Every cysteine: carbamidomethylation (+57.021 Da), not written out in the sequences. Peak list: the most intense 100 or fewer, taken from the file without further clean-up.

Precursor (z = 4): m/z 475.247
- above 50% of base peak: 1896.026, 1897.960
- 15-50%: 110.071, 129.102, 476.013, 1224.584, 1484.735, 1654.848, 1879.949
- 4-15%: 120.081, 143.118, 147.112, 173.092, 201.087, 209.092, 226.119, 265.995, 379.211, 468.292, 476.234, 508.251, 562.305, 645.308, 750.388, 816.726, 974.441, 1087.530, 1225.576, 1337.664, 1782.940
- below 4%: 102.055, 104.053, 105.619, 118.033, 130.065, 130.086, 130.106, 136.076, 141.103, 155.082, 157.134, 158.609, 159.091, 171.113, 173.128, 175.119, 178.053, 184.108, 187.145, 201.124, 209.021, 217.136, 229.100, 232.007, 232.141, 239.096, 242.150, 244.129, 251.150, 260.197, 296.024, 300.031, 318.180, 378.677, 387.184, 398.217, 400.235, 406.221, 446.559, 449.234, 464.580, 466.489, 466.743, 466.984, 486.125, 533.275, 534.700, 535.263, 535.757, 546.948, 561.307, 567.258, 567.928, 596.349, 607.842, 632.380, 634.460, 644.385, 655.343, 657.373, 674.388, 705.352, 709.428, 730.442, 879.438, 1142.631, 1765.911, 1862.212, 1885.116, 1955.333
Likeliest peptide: DKGIFLHLSNQHEFGR, almost certain
Mods: none
Elemental formula: C85H128N26O24
Theoretical neutral mass: 1896.9595 Da
Explained intensity: 49%
Bonds covered: 14 of 15
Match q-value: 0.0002
Neutral mass: 1896.959 Da
Labelled peaks: {"102.055": "Imm-E", "110.071": "Imm-H", "120.081": "Imm-F", "143.118": "internal GI-CO", "171.113": "internal GI", "173.128": "internal LS-CO", "175.119": "y1", "201.124": "internal LS", "226.119": "b2-H2O", "232.141": "y2", "244.129": "b2", "251.150": "internal LH", "318.180": "internal GIF", "378.677": "y6-NH3²⁺", "379.211": "y3", "387.184": "y6²⁺", "398.217": "internal FLH", "406.221": "b7²⁺", "446.559": "y11³⁺", "508.251": "y4", "533.275": "y13³⁺", "535.263": "y9-H2O²⁺", "535.757": "y9-NH3²⁺", "561.307": "b5", "645.308": "y5", "674.388": "b6", "974.441": "y8", "1087.530": "y9", "1224.584": "y10", "1337.664": "y11", "1484.735": "y12", "1654.848": "y14", "1765.911": "y15-NH3", "1782.940": "y15", "1897.960": "precursor"}

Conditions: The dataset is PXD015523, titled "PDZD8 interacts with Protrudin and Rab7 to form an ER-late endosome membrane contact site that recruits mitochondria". The sample was sourced from Homo sapiens. The study identifies interaction partners of the ER protein PDZD8 and of Protrudin (ZFYVE27) to characterise an ER–late endosome membrane contact site. Endogenous proteins were immunoprecipitated from crosslinked HCT116 cells with anti-PDZD8 or anti-Protrudin antibodies, or without antibody as control, in three biological replicates each, and analysed by label-free mass spectrometry. Sample conditions: strain: HCT116; material: cells; treatment: DSP crosslinking; extract: immunoprecipitation, on-bead tryptic digest. Peptides were produced with trypsin as the protease. The data come from Q Exactive Plus. Fragment m/z values are singly charged equivalents where a charge could be assigned, and as recorded otherwise.